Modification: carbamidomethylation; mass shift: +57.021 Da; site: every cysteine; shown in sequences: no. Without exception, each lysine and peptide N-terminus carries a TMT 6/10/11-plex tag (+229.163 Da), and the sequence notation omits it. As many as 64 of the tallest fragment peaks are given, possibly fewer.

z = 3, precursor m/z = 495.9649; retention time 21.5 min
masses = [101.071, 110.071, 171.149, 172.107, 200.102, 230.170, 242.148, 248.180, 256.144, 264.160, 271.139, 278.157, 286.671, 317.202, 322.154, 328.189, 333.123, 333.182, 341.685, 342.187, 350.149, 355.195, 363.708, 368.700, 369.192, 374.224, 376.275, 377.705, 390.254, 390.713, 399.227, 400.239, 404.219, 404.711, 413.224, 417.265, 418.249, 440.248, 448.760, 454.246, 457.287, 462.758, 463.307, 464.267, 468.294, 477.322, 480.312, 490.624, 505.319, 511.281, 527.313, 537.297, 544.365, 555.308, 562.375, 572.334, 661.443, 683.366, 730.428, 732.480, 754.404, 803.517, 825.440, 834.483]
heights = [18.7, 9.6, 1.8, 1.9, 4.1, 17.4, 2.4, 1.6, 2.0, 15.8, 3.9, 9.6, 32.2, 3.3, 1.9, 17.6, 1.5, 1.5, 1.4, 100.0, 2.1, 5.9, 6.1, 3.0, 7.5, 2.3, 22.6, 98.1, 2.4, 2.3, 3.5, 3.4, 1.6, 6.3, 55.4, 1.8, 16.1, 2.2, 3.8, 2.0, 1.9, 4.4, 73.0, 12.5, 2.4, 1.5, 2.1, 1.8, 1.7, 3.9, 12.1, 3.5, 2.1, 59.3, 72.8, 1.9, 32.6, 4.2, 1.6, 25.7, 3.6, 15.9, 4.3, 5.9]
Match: STHQAAVVSK
Confidence in the match: confident, 99%
Modified residues: only the fixed ones
Chemical formula: C59[13C]8H114N16[15N]2O19
Calculated monoisotopic mass: 1484.8717 Da
Matched intensity: 83%
Bonds covered: 9 of 9
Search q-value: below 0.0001
Species: Felis catus
Peak annotations:
ion	m/z
b4^2	342.187
b5^2	377.705
y2	463.307
y3	562.375
b3	555.308
b6^2	413.224
y4	661.443
y5	732.480
y1	376.275
imm(Q)	101.071
tag ion	230.170
b2	418.249
y6	803.517
a3	527.313
imm(H)	110.071
b3^2	278.157
b5-NH3^2	369.192
b6-NH3^2	404.711
b7^2	462.758
b6	825.440
b4	683.366
int QA	200.102
int QAA	271.139
b5	754.404
b3-H2O	537.297
b2-H2O	400.239
b1	317.202
b5-H2O^2	368.700
int AAV	242.148
a2	390.254
y3-H2O	544.365
b7-NH3^2	454.246
int QA-CO	172.107
y7-H2O^2	457.287
b6-H2O^2	404.219
b4-H2O^2	333.182

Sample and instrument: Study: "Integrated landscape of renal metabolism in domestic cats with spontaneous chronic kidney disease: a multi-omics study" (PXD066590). The sample originates from Felis catus. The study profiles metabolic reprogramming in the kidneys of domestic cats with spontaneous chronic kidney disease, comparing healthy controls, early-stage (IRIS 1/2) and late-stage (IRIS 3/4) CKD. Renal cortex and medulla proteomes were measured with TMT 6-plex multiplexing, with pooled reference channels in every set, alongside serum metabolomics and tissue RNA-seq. Sample conditions: material: kidney cortex. Digest: trypsin. Mass spectrometer used: Orbitrap Fusion Lumos.